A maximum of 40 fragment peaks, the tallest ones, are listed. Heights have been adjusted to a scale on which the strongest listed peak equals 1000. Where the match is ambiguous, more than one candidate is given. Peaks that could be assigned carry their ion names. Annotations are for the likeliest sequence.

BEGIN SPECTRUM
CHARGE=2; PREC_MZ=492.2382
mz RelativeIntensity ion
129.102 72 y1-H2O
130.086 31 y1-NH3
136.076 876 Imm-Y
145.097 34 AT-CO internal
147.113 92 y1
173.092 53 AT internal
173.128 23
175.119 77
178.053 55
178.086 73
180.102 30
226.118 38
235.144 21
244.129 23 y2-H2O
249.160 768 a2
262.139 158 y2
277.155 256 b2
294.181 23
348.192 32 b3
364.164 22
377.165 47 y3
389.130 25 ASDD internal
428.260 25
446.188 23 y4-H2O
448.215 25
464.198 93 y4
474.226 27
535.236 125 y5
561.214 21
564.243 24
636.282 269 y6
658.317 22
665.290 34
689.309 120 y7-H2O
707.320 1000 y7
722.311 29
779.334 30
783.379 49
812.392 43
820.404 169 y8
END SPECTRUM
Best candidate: YLATASDDK (99%)
Elemental formula: C42H66N10O17; Theoretical neutral mass: 982.4607 Da; Matched intensity: 86%; Backbone bonds with an ion: 8 of 8; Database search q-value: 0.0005

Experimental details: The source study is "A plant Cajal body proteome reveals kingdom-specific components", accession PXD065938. The biological source of the sample is Nicotiana benthamiana. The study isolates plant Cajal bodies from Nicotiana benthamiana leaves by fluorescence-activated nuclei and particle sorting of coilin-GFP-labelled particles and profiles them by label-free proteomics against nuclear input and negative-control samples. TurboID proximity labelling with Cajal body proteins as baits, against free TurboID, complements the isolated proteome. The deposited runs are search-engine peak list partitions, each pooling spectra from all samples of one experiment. Recorded for this sample: material: leaf nuclear fractions and isolated Cajal bodies; extract: fluorescence-activated sorted nuclei and particles, crosslink reversed; method: label-free, Orbitrap Exploris 480, top20 HCD; pooled peak list. Proteolysis was carried out with trypsin. Note that fragments of known charge are reported as if singly charged.